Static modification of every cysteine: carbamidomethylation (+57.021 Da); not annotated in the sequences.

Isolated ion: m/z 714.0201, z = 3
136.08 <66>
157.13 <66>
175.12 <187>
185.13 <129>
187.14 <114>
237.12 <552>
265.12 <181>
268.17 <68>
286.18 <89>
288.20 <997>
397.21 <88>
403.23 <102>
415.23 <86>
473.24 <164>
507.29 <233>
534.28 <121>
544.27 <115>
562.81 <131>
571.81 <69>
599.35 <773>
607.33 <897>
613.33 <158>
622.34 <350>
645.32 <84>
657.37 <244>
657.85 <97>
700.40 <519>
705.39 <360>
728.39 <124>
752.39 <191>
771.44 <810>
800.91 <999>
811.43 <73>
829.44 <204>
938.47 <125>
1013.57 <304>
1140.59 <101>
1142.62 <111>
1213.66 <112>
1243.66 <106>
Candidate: TYSSTPPTSTQVHQELHAR, 0.60; none of these, 0.40
Fragment annotation: y(1)+ at 175.12 | y(13)++ at 752.39 | y(14)++ at 800.91 | y(17)++ at 938.47 | b(2)+ at 265.12 | y(5)-H2O+ at 607.33 | a(2)+ at 237.12 | TPPT internal at 397.21 | imm(Y) at 136.08

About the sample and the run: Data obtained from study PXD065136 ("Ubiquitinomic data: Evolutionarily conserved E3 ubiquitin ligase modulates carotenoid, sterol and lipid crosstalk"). The sample was taken from Phaffia rhodozyma. Experimental condition: strain: CBS 6938; genotype: wild type; material: cells; time: 12 h culture; extract: K-ε-GG ubiquitin remnant peptide enrichment. Digestion was done with trypsin. Measured on Q Exactive HF-X (HCD).